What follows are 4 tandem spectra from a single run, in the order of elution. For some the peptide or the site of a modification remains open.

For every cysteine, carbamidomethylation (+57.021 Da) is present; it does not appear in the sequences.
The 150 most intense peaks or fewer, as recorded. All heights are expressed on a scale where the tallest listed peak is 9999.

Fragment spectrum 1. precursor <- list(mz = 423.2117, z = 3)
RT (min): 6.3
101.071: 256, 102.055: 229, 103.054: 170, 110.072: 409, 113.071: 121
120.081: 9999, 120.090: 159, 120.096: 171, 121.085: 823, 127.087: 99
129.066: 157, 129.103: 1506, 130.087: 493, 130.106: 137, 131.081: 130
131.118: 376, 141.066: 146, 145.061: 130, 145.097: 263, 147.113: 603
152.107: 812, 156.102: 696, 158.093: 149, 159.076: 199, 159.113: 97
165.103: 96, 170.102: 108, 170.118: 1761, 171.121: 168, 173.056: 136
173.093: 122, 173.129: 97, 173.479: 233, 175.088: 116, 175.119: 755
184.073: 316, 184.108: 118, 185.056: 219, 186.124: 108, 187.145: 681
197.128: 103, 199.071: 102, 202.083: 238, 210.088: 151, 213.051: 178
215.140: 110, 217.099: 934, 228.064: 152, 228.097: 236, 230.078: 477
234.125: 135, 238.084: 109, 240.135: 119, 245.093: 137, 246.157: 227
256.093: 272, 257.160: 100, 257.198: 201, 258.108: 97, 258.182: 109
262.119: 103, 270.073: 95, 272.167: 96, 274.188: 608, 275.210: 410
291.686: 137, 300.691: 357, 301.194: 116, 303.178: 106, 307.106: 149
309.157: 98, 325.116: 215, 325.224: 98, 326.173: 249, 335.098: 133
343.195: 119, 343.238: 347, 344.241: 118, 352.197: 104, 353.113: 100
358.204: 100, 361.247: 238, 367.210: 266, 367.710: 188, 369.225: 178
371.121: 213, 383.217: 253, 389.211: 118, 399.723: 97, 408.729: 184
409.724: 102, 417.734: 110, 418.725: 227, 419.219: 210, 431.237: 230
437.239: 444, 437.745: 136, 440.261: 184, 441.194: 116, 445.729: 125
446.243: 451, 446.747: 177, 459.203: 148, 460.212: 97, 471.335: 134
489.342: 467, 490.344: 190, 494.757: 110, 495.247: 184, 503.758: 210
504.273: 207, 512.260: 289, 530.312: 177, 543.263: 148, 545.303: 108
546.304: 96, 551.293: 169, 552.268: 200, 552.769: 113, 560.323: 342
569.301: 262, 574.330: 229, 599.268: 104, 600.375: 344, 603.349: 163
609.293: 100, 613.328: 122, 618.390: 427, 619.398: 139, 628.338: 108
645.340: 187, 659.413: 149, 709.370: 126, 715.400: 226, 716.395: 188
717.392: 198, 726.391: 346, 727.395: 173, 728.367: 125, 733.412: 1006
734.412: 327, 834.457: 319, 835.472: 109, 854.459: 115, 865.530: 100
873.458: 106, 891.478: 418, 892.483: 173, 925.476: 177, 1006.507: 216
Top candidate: FNDGTDEK(hib)KK
Reliability: more likely than not
Other possibilities: FNDGTDEKK(hib)K (less likely)
The site of the modification is ambiguous.
Ion assignments (best match): 102.055 [imm(E)]; 120.081 [imm(F)]; 121.085 [imm(F) isotope]; 129.103 [y1-H2O]; 130.087 [y1-NH3]; 130.106 [y1-H2O isotope]; 131.081 [internal GT-CO]; 141.066 [internal GT-H2O]; 145.061 [internal DG-CO]; 147.113 [y1]; 159.076 [internal GT]; 173.056 [internal DG]; 202.083 [internal ND-CO]; 230.078 [internal ND]; 234.125 [a2]; 245.093 [b2-NH3]; 257.198 [y2-H2O]; 258.182 [y2-NH3]; 262.119 [b2]; 275.210 [y2]; 300.691 [y4-H2O++]; 301.194 [y4-H2O++ isotope]; 343.238 [internal K(hib)K]; 344.241 [internal K(hib)K isotope]; 358.204 [y5-H2O++]; 367.210 [y5++]; 367.710 [y5++ isotope]; 408.729 [y6-H2O++]; 417.734 [y6++]; 437.239 [y7-H2O++]; 437.745 [y7-H2O++ isotope]; 446.243 [y7++]; 446.747 [y7++ isotope]; 471.335 [y3-H2O]; 489.342 [y3]; 490.344 [y3 isotope]; 494.757 [y8-H2O++]; 495.247 [y8-NH3++]; 503.758 [y8++]; 552.268 [y9-NH3++]; 552.769 [y9-NH3++ isotope]; 600.375 [y4-H2O]; 618.390 [y4]; 619.398 [y4 isotope]; 715.400 [y5-H2O]; 716.395 [y5-NH3]; 733.412 [y5]; 734.412 [y5 isotope]; 834.457 [y6]; 873.458 [y7-H2O]; 891.478 [y7]; 892.483 [y7 isotope]; 1006.507 [y8]

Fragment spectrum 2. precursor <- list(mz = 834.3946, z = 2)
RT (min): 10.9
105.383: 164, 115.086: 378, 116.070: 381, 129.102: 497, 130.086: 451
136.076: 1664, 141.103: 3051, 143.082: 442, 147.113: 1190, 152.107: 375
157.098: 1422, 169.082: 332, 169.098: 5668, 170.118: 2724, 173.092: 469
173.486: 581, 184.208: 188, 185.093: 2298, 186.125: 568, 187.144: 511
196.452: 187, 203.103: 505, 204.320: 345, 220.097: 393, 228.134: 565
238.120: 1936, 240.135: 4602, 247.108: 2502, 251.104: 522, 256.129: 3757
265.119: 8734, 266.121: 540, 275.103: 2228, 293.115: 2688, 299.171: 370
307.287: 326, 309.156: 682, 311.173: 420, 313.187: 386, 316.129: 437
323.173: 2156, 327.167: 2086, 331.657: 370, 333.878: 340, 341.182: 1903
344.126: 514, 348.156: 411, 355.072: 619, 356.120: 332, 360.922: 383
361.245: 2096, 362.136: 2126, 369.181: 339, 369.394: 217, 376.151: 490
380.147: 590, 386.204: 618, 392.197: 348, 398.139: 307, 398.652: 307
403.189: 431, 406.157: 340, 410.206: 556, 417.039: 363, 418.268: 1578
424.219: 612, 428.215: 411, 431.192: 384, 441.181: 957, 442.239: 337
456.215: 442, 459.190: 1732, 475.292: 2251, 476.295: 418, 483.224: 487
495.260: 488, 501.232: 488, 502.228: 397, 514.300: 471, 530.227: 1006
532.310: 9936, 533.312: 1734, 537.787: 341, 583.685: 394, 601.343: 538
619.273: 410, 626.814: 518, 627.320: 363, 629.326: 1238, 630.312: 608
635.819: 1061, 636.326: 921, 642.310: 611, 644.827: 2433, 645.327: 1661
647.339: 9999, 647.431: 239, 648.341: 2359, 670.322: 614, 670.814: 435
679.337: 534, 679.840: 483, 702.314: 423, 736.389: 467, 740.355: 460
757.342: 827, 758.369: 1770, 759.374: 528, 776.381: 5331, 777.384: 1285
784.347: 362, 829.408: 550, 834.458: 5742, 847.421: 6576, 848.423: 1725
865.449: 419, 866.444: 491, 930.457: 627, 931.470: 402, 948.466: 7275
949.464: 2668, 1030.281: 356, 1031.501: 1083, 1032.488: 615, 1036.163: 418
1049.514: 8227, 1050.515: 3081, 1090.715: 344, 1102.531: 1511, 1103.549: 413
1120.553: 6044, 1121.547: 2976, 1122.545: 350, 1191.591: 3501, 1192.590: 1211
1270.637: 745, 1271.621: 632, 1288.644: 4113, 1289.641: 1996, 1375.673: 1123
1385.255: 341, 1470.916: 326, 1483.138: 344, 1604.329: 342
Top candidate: EYSPAATTAEN(deam)GGGK(hib)K
Reliability: highly likely
Mods: deamidation on N11 and hydroxyisobutyrylation on K15
Theoretical neutral mass: 1666.7686 Da
Ion assignments: 115.086 [internal AA-CO]; 129.102 [y1-H2O]; 130.086 [y1-NH3]; 136.076 [imm(Y)]; 141.103 [internal PA-CO]; 143.082 [internal AA]; 147.113 [y1]; 157.098 [internal SP-CO]; 169.098 [internal PA]; 173.092 [internal AT]; 185.093 [internal SP]; 203.103 [internal TT]; 238.120 [internal SPA-H2O]; 240.135 [internal PAA]; 251.104 [internal YS]; 256.129 [internal SPA]; 265.119 [a2]; 266.121 [a2 isotope]; 275.103 [b2-H2O]; 293.115 [b2]; 327.167 [internal SPAA]; 341.182 [internal PAAT]; 348.156 [internal YSP]; 361.245 [y2]; 362.136 [b3-H2O]; 380.147 [b3]; 386.204 [internal GGGK(hib)]; 418.268 [y3]; 424.219 [y8++]; 459.190 [b4-H2O]; 475.292 [y4]; 476.295 [y4 isotope]; 530.227 [b5-H2O]; 532.310 [y5]; 533.312 [y5 isotope]; 619.273 [b6]; 630.312 [y6-NH3]; 635.819 [y13-H2O++]; 636.326 [y13-H2O++ isotope]; 644.827 [y13++]; 645.327 [y13++ isotope]; 647.339 [y6]; 648.341 [y6 isotope]; 679.337 [y14-H2O++]; 679.840 [y14-H2O++ isotope]; 702.314 [b7-H2O]; 758.369 [y7-H2O]; 759.374 [y7-H2O isotope]; 776.381 [y7]; 777.384 [y7 isotope]; 829.408 [y8-H2O]; 847.421 [y8]; 848.423 [y8 isotope]; 930.457 [y9-H2O]; 948.466 [y9]; 949.464 [y9 isotope]; 1031.501 [y10-H2O]; 1032.488 [y10-NH3]; 1049.514 [y10]; 1050.515 [y10 isotope]; 1102.531 [y11-H2O]; 1120.553 [y11]; 1121.547 [y11 isotope]; 1122.545 [y11 2nd isotope]; 1191.591 [y12]; 1192.590 [y12 isotope]; 1270.637 [y13-H2O]; 1271.621 [y13-NH3]; 1288.644 [y13]; 1289.641 [y13 isotope]; 1375.673 [y14]

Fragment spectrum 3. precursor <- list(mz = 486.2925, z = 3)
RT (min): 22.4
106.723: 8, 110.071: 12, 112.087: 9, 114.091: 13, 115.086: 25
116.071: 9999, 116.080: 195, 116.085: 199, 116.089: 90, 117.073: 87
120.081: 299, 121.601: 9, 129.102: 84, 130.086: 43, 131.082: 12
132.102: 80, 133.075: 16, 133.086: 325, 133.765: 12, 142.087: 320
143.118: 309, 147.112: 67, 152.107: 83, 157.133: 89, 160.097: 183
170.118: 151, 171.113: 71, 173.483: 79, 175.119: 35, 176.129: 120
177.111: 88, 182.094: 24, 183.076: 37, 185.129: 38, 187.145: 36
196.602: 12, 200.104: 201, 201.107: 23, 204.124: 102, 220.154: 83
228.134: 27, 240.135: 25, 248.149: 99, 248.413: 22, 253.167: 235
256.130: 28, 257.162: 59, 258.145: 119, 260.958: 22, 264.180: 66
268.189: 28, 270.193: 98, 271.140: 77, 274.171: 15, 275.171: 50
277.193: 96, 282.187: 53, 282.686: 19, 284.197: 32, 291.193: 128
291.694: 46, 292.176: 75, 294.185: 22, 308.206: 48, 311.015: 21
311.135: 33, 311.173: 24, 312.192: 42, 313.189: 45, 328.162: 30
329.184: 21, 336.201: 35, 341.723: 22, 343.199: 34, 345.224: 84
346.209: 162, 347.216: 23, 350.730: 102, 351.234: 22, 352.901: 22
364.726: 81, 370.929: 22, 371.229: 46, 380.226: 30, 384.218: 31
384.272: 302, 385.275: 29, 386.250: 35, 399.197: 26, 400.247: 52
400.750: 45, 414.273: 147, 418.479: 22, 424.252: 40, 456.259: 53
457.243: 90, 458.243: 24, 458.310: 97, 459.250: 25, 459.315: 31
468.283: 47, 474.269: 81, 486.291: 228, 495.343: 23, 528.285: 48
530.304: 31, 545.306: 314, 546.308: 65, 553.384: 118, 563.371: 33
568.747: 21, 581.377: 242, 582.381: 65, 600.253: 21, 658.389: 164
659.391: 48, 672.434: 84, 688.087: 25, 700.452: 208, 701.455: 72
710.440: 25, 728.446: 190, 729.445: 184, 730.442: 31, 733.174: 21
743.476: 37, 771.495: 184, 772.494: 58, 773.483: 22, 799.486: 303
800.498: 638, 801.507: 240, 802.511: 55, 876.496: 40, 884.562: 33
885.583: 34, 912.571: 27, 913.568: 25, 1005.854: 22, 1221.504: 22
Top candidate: LRPK(hib)FALAQAQK
Reliability: about even
Ion assignments: 112.087 [imm(R-NH3)]; 120.081 [imm(F)]; 129.102 [y1-H2O]; 130.086 [y1-NH3]; 147.112 [y1]; 175.119 [b3-H2O++]; 253.167 [b2-NH3]; 257.162 [y2-H2O]; 258.145 [y2-NH3]; 270.193 [b2]; 275.171 [y2]; 282.187 [b4-H2O++]; 282.686 [b4-H2O++ isotope]; 291.193 [b4++]; 291.694 [b4++ isotope]; 329.184 [y3-NH3]; 346.209 [y3]; 347.216 [y3 isotope]; 364.726 [b5++]; 400.247 [b6++]; 400.750 [b6++ isotope]; 456.259 [y4-H2O]; 457.243 [y4-NH3]; 458.243 [y4-NH3 isotope]; 474.269 [y4]; 486.291 [parent+++]; 528.285 [y5-NH3]; 545.306 [y5]; 546.308 [y5 isotope]; 553.384 [a4]; 563.371 [b4-H2O]; 581.377 [b4]; 582.381 [b4 isotope]; 658.389 [y6]; 659.391 [y6 isotope]; 700.452 [a5]; 701.455 [a5 isotope]; 710.440 [b5-H2O]; 728.446 [b5]; 799.486 [b6]; 876.496 [y8]; 912.571 [b7]; 913.568 [b7 isotope]

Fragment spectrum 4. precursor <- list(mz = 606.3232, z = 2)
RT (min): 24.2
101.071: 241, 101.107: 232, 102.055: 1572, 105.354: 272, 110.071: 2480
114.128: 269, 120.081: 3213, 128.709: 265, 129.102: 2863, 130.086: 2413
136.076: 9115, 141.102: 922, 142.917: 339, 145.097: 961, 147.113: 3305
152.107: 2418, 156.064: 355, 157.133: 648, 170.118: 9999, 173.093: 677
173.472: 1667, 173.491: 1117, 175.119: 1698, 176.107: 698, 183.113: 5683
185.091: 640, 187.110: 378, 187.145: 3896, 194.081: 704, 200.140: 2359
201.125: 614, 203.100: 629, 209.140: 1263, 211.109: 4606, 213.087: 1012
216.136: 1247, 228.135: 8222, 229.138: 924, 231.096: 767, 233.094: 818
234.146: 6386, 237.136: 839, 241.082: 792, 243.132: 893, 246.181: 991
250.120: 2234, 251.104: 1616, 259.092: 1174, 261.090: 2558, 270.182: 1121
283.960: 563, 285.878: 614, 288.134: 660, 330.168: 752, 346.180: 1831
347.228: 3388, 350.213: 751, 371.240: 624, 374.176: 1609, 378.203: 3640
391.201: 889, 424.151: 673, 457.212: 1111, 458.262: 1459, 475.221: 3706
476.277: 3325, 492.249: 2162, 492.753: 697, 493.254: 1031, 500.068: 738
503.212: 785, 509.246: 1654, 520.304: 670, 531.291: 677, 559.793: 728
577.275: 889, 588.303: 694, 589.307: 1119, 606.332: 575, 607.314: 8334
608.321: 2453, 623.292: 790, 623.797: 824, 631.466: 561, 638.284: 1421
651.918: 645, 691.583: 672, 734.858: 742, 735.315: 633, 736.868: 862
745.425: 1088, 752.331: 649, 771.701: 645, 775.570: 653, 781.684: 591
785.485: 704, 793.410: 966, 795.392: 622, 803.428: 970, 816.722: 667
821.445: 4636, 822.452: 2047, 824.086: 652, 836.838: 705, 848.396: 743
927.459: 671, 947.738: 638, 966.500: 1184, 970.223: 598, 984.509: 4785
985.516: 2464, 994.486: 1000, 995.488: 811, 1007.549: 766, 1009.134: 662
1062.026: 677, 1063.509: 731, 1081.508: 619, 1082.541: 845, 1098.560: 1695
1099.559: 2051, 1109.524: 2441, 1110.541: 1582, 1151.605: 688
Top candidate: LNYK(hib)MELSK
Reliability: highly likely
Mods: hydroxyisobutyrylation on K4
Theoretical neutral mass: 1210.6268 Da
Ion assignments: 101.107 [imm(K)]; 102.055 [imm(E)]; 129.102 [y1-H2O]; 130.086 [y1-NH3]; 136.076 [imm(Y)]; 147.113 [y1]; 200.140 [a2]; 211.109 [b2-NH3]; 216.136 [y2-H2O]; 228.135 [b2]; 229.138 [b2 isotope]; 234.146 [y2]; 330.168 [internal ELS]; 347.228 [y3]; 374.176 [b3-NH3]; 391.201 [b3]; 457.212 [internal K(hib)ME-H2O]; 458.262 [y4-H2O]; 475.221 [internal K(hib)ME]; 476.277 [y4]; 492.249 [internal NYK(hib)]; 493.254 [internal NYK(hib) isotope]; 509.246 [internal YK(hib)M]; 588.303 [b4-NH3]; 589.307 [y5-H2O]; 638.284 [internal YK(hib)ME]; 803.428 [y6-H2O]; 821.445 [y6]; 822.452 [y6 isotope]; 848.396 [b6-NH3]; 966.500 [y7-H2O]; 984.509 [y7]; 985.516 [y7 isotope]; 1098.560 [y8]; 1099.559 [y8 isotope]

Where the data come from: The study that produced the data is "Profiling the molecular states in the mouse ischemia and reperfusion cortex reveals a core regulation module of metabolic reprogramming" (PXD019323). The sample is from Mus musculus. The proteins were cleaved with trypsin. The mass spectrometer used was Q Exactive Plus, with HCD as the fragmentation method.